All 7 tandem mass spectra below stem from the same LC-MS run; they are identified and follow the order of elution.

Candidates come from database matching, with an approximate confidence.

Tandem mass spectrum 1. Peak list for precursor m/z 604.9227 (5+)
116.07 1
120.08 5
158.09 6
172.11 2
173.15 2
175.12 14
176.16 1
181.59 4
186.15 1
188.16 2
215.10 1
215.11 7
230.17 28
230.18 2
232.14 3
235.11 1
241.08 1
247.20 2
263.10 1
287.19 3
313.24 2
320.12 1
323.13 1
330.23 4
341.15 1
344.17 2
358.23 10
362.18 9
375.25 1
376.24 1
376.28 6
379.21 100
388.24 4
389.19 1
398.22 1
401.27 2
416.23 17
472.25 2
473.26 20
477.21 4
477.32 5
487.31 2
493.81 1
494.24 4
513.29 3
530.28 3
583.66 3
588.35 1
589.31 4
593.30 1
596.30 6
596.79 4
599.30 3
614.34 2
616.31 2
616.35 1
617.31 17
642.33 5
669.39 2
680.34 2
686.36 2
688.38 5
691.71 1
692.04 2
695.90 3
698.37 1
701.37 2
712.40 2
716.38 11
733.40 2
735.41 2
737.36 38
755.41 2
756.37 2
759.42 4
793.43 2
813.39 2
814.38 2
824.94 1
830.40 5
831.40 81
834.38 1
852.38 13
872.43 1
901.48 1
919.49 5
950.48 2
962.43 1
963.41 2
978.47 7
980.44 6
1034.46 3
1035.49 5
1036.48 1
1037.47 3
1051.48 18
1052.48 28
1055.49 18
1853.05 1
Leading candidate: (+229.16)-GEPENEEK(+229.16)EENK(+229.16)PSEETK(+229.16) selected as M+1
Confidence in the match: 90%
Competing matches: none
Molecular formula: C117[13C]16H215N27[15N]4O47
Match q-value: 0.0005
Marked peaks:
whole tag: 230.17
b1: 287.19
y1: 376.28
a2: 388.24
b2-H2O: 398.22
b2: 416.23
y2: 477.32
b3: 513.29
y3-H2O: 588.35
a4: 614.34
b4: 642.33
y11+++: 669.39
b8++: 686.36
y8++: 695.90
y12+++: 712.40
y4: 735.41
y13+++: 755.41
b5: 756.37
y14+++: 793.43
y10++: 824.94
b11++: 872.43
y6-H2O: 901.48
y6: 919.49

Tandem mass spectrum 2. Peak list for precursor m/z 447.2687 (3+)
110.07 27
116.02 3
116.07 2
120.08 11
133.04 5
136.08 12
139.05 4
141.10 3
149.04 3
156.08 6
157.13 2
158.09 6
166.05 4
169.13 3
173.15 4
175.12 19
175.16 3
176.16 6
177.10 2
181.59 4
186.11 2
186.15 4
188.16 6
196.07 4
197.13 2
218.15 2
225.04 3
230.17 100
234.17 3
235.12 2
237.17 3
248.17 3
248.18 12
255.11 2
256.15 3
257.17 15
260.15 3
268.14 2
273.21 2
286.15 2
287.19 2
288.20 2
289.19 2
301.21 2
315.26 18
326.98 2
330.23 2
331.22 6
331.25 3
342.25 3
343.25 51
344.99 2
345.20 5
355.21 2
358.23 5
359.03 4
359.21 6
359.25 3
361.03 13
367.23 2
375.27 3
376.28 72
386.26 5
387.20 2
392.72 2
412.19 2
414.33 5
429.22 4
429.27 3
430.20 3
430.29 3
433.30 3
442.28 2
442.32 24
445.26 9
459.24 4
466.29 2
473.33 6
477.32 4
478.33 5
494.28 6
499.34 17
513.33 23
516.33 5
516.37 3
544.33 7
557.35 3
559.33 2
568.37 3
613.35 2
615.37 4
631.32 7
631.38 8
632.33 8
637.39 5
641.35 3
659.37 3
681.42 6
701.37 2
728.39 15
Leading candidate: (+229.16)-IVGC(+57.02)S(-18.01)VHK(+229.16)
Confidence in the match: 90%
Competing matches: none
Molecular formula: C54[13C]8H104N14[15N]2O14S
Mass error: -0.4 ppm
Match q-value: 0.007
Marked peaks:
immonium H: 110.07
immonium C(cam): 133.04
whole tag: 230.17
y2++: 257.17
a1: 315.26
b1: 343.25
y1-NH3: 359.25
y1: 376.28
a2: 414.33
b2: 442.32
b3: 499.34
y2: 513.33
a4: 631.38
b4: 659.37
y4: 681.42
b5: 728.39

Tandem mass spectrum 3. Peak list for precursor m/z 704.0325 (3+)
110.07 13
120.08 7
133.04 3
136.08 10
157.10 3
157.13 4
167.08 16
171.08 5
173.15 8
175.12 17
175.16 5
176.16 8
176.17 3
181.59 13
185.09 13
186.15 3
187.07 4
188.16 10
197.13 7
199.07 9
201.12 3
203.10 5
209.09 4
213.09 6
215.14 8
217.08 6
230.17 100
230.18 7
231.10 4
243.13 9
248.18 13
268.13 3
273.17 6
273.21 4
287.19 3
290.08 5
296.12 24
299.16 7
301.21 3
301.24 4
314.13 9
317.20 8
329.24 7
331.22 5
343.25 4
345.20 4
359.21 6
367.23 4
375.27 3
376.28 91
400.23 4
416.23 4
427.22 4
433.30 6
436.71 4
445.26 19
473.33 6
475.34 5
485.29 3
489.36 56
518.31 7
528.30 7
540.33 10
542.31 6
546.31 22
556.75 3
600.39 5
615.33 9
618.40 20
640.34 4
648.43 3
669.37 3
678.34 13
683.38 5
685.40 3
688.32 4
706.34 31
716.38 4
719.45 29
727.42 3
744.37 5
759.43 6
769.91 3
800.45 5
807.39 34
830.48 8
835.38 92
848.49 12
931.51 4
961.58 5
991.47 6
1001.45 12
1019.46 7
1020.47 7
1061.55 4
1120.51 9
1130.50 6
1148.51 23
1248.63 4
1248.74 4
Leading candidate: (+229.16)-SQTC(+57.02)EPSELETEIK(+229.16) selected as M+1
Confidence in the match: 99%
Competing matches: none
Molecular formula: C83[13C]8H151N19[15N]2O33S
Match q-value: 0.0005
Marked peaks:
immonium C(cam): 133.04
internal PS-CO: 157.10
internal PS-H2O: 167.08
internal PS: 185.09
internal SE-H2O: 199.07
internal ET-CO: 203.10
internal ET-H2O: 213.09
internal EL-CO: 215.14
internal SE: 217.08
whole tag: 230.17
internal ET: 231.10
internal EL: 243.13
internal C(+57.02)E: 290.08
internal EPS-H2O: 296.12
internal EPS: 314.13
b1: 317.20
y1: 376.28
y5-NH3++: 416.23
internal PSEL: 427.22
b2: 445.26
y2: 489.36
a3: 518.31
b3-H2O: 528.30
b3: 546.31
y3-H2O: 600.39
y3: 618.40
a4: 678.34
b4-H2O: 688.32
b4: 706.34
y4: 719.45
a5: 807.39
y5-H2O: 830.48
b5: 835.38
y5: 848.49
y6: 961.58
a7: 991.47
b7-H2O: 1001.45
b7: 1019.46
b7 M+1: 1020.47
a8: 1120.51
b8-H2O: 1130.50
b8: 1148.51

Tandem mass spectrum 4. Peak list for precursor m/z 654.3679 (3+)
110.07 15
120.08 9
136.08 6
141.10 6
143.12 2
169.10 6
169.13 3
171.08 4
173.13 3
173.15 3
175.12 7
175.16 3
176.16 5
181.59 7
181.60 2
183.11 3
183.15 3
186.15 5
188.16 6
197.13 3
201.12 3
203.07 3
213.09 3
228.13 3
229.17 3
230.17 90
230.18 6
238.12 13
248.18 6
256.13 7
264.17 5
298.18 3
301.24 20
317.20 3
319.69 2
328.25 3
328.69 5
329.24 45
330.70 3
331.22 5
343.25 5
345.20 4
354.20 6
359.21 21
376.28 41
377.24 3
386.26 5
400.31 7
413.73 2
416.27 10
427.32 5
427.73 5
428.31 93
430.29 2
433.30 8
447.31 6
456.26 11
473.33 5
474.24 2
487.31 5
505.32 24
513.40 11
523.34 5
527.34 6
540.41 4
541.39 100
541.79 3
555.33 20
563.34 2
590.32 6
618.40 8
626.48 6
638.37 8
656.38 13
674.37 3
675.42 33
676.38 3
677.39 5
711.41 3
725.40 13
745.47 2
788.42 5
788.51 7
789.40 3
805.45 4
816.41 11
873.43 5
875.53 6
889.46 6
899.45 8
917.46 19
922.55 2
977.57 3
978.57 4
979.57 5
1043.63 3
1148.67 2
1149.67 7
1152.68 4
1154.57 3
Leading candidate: (+229.16)-EPVTC(+57.02)TPASLGLEK(+229.16) selected as M+1
Confidence in the match: 99%
Competing matches: none
Molecular formula: C80[13C]8H148N18[15N]2O27S
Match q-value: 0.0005
Marked peaks:
whole tag: 230.17
internal PAS-H2O: 238.12
internal PAS: 256.13
internal PVT: 298.18
a1: 331.22
b1: 359.21
y1: 376.28
b2: 456.26
y2-H2O: 487.31
y2: 505.32
a3: 527.34
b3: 555.33
y3: 618.40
b4-H2O: 638.37
b4: 656.38
y4: 675.42
a5: 788.42
y5: 788.51
b5: 816.41
y6: 875.53
a6: 889.46
b6-H2O: 899.45
b6: 917.46
y8: 1043.63
b9-H2O: 1154.57

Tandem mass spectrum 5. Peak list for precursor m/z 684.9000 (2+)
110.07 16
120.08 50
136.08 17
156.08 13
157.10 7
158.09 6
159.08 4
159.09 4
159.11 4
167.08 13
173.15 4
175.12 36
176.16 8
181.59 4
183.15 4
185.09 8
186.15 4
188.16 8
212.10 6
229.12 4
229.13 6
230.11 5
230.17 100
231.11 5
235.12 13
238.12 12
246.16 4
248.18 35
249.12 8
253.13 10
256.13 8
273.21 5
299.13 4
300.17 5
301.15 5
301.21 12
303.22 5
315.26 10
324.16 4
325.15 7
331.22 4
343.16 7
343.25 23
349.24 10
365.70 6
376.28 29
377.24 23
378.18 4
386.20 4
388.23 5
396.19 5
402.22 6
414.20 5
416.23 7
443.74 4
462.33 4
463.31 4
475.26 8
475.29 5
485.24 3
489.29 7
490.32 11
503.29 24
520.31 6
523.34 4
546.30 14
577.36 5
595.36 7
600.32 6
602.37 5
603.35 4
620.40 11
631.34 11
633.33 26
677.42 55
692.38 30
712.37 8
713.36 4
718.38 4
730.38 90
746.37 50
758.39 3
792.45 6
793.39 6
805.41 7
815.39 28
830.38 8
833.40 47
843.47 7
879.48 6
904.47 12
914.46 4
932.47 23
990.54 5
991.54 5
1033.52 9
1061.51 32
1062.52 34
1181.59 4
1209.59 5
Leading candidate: (+229.16)-FISN(+0.98)GPFK(+229.16)
Confidence in the match: 99%
Competing matches: none
Molecular formula: C60[13C]8H103N11[15N]2O16
Mass error: -0.0 ppm
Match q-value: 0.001
Marked peaks:
immonium F: 120.08
whole tag: 230.17
a1: 349.24
y1: 376.28
b1: 377.24
a2: 462.33
b2: 490.32
y2: 523.34
b3: 577.36
y3: 620.40
y4: 677.42
b4: 692.38
y5: 792.45
y6: 879.48

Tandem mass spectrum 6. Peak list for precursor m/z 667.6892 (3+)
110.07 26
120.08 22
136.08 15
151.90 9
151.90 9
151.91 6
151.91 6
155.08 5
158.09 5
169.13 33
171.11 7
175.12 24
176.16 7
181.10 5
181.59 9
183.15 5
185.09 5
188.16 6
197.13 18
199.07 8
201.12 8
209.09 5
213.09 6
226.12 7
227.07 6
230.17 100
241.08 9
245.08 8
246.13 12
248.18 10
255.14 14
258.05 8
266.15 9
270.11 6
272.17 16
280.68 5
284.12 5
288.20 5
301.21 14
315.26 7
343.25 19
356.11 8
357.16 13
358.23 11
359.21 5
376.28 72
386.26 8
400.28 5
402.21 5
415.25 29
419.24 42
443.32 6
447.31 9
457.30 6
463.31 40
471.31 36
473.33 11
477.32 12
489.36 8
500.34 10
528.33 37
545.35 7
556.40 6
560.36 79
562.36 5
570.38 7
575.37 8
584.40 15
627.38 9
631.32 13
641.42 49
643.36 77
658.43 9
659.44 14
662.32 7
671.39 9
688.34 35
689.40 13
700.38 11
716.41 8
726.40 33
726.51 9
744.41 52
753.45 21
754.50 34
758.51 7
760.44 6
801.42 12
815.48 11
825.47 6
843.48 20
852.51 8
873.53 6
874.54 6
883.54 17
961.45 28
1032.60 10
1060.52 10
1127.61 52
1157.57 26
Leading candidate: (+229.16)-ANIDTVPVC(+57.02)IGPDFPR selected as M+1
Confidence in the match: 99%
Competing matches: none
Molecular formula: C86[13C]4H143N22[15N]O26S
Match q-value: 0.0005
Marked peaks:
immonium F: 120.08
y1-NH3: 158.09
y1: 175.12
whole tag: 230.17
y2-NH3: 255.14
internal GPD: 270.11
y2: 272.17
b1: 301.21
internal PVC(+57.02): 357.16
y3-NH3: 402.21
b2: 415.25
y3: 419.24
a3: 500.34
b3: 528.33
y5: 631.32
b4: 643.36
y6: 688.34
a5: 716.41
b5-H2O: 726.40
b5: 744.41
y7: 801.42
a6: 815.48
b6-H2O: 825.47
b6: 843.48
y8: 961.45
y9: 1060.52
y10: 1157.57

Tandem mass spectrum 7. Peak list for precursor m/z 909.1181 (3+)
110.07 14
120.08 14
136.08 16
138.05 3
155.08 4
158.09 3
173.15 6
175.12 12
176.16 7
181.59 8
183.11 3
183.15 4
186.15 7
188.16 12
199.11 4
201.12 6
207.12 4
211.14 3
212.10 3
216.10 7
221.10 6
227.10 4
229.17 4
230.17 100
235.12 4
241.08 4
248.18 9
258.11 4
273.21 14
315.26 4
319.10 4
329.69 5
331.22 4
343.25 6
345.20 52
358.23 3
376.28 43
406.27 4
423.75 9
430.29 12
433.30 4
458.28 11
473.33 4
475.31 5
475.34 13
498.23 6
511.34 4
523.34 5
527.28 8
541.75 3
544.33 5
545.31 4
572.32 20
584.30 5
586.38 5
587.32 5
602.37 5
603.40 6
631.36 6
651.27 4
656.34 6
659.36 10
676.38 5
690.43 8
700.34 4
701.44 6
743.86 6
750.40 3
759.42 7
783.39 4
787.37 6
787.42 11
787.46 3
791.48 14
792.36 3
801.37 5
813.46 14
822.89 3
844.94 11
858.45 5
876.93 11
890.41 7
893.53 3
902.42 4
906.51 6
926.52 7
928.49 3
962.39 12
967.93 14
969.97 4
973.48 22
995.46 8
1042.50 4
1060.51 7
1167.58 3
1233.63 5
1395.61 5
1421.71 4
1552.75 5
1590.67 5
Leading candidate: (+229.16)-DLNSQADSLMTSSAFDTSQVK(+229.16) with a sodium ion in place of a proton (+21.982 Da); the site is not settled
Confidence in the match: 90%
Competing matches: none
Marked peaks:
immonium F: 120.08
whole tag: 230.17
b1: 345.20
y1: 376.28
a2: 430.29
b2: 458.28
y2: 475.34
a3: 544.33
b3: 572.32
y3-NH3: 586.38
y3: 603.40
a4: 631.36
b4: 659.36
y4: 690.43
a5: 759.42
b5: 787.42
y5: 791.48
b6: 858.45
y14++: 876.93
y6: 928.49
y16++: 969.97
b7: 973.48
b8-H2O: 1042.50
b8: 1060.51
y9: 1233.63
y11: 1421.71
y12: 1552.75

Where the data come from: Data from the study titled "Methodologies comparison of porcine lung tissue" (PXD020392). This sample is of Sus scrofa domesticus origin. Conditions of this sample: material: lung tissue; tmt mix: control and hydrogen sulfide inhalation lung samples; fraction: fraction 4. Proteins were cut into peptides with trypsin. Acquisition: HCD on Orbitrap Fusion Lumos.